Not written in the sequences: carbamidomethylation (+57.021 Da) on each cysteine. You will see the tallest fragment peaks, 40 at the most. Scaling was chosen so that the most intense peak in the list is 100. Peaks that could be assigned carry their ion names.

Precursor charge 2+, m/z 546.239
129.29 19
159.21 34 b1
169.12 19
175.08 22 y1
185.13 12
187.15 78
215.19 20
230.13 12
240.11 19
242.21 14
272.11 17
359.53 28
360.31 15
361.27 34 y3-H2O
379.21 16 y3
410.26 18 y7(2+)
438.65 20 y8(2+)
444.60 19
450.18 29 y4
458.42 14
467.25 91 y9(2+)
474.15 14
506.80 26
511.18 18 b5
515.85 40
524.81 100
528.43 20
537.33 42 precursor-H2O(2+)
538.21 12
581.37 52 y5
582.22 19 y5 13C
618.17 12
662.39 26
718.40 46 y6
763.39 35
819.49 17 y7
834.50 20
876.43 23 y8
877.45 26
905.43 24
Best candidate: [+43.0058]-DGGTHMAGFR (very likely, 85%) or none of these (long shot, 15%)
Modified residues: carbamylation on the N-terminus
Formula: C44H66N16O15S
Bonds covered: 8 of 9
Protein: DNA gyrase subunit B (gyrB, A0A2N9ARK0)
Location: 289-298
Taxon: Methylorubrum extorquens
Observed mass: 1090.463 Da

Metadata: The material is from Methylorubrum extorquens PA1. Sample details: strain: PA1; material: bacterial cells. Peptides were produced with trypsin as the protease. Precursors were fragmented using HCD; instrument: Orbitrap Fusion. Fragment masses are of low resolution, good to about 0.5 m/z.